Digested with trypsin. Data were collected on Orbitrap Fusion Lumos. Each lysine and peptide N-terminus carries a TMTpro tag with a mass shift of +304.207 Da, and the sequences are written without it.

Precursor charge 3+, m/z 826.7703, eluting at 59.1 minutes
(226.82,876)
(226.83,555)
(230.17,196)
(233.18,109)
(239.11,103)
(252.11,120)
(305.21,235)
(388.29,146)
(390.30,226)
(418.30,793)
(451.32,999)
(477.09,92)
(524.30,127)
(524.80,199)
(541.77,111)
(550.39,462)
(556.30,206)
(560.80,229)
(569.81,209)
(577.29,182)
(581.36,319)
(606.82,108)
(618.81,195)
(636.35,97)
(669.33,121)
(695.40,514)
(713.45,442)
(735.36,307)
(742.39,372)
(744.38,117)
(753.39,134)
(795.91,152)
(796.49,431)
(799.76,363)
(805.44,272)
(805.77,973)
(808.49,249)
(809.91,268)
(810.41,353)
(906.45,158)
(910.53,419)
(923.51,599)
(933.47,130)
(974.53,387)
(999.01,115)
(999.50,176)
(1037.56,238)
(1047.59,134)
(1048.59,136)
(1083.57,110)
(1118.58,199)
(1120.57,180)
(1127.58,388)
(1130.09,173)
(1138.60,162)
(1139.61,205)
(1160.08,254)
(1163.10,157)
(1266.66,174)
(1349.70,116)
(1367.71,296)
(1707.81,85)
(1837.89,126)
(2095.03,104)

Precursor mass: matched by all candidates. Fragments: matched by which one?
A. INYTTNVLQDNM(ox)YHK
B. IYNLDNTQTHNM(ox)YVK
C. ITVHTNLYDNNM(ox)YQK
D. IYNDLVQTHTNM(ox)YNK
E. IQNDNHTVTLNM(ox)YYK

Candidate B. b and y ion matches: 3 for A, 16 for B, 2 for C, 5 for D and 3 for E.

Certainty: almost certain
Fragment ions: y1 = 451.32 | y2 = 550.39 | y3 = 713.45 | y5 = 974.53 | y6^2 = 556.30 | y7^2 = 606.82 | b1 = 418.30 | b2 = 581.36 | b3 = 695.40 | b4 = 808.49 | b5 = 923.51 | b6 = 1037.56 | b7 = 1138.60 | b8 = 1266.66 | b9 = 1367.71 | b11^2 = 809.91 | y4-CH4SO = 796.49 | y5-CH4SO = 910.53 | y6-CH4SO = 1047.59 | y6-CH4SO^2 = 524.30 | b9-H2O = 1349.70 | b10-NH3^2 = 744.38 | a1 = 390.30 | precursor-CH4SO^3 = 805.44 | cleaved tag = 305.21 | b11^2 isotope = 810.41 | y6-CH4SO isotope = 1048.59 | b7 isotope = 1139.61